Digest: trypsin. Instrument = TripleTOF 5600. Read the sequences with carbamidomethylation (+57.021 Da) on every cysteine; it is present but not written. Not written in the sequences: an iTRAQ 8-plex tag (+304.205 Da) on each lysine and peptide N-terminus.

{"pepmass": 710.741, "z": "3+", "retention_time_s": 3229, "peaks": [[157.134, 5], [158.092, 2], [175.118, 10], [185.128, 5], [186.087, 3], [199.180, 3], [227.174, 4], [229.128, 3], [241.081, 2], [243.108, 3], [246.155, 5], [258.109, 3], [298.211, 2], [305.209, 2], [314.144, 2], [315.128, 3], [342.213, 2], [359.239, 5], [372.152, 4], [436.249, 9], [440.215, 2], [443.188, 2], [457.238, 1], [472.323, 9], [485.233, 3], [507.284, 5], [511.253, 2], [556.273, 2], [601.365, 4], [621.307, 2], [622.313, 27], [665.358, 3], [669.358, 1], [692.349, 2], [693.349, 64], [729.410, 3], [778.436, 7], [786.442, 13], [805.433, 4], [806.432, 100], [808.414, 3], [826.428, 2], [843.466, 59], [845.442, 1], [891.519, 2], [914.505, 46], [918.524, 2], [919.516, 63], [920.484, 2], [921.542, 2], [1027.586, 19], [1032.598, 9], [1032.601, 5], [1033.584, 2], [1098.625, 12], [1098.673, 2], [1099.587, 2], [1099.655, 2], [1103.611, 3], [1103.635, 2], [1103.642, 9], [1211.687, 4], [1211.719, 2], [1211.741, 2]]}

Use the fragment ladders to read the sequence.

The precursor m/z of 710.741 at charge 3+ translates to a neutral mass of 2129.201 Da.

y ions read from the C-terminal end; the starting point is water plus a proton (19.018):
y1 175.118: +156.100 = R
y2 246.155: +71.037 = A
y3 359.239: +113.084 = L/I
y4 472.323: +113.084 = L/I
y5 601.365: +129.042 = E
y7 786.442: +185.077 = a gap that may be A + N, or G + Q (this step gives no order)
y8 843.466: +57.024 = G
y9 914.505: +71.039 = A
y10 1027.586: +113.081 = L/I
y11 1098.625: +71.039 = A
y12 1211.719: +113.094 = L/I
Step from the last y ion to MH+: 918.49 = residues left unassigned

b-ion series, N-terminus onward, starting at 1.007 (a proton):
b1 436.249: +435.242 = M with the terminal +304.21
b2 507.284: +71.035 = A
b3 622.313: +115.029 = D
b4 693.349: +71.036 = A
b5 806.432: +113.083 = L/I
b6 919.516: +113.084 = L/I
b7 1032.601: +113.085 = L/I
b8 1103.642: +71.041 = A

Combined: MADALLLALAG[185.077]ELLAR. These steps give only the mass of each gap. L stands for leucine or isoleucine, which have the same mass.

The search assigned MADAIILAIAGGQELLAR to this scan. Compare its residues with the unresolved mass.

The gap of 185.077 is GQ, calculated 185.080.
Whole peptide: calculated 2129.219 Da, measured 2129.201.

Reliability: 0.99
Assigned peaks:
157.134	internal AI-CO
158.092	y1-NH3
175.118	y1
185.128	internal AI
186.087	internal GQ
199.180	internal II-CO
227.174	internal II
229.128	y2-NH3
243.108	internal GGQ
246.155	y2
258.109	internal QE
298.211	internal AII
314.144	internal AGGQ
315.128	internal GQE
342.213	y3-NH3
359.239	y3
372.152	internal GGQE
436.249	b1
472.323	y4
507.284	b2
601.365	y5
622.313	b3
665.358	a4
693.349	b4
778.436	a5
786.442	y7
806.432	b5
826.428	y8-NH3
843.466	y8
891.519	a6
914.505	y9
919.516	b6
1027.586	y10
1032.601	b7
1098.625	y11
1103.642	b8
1211.719	y12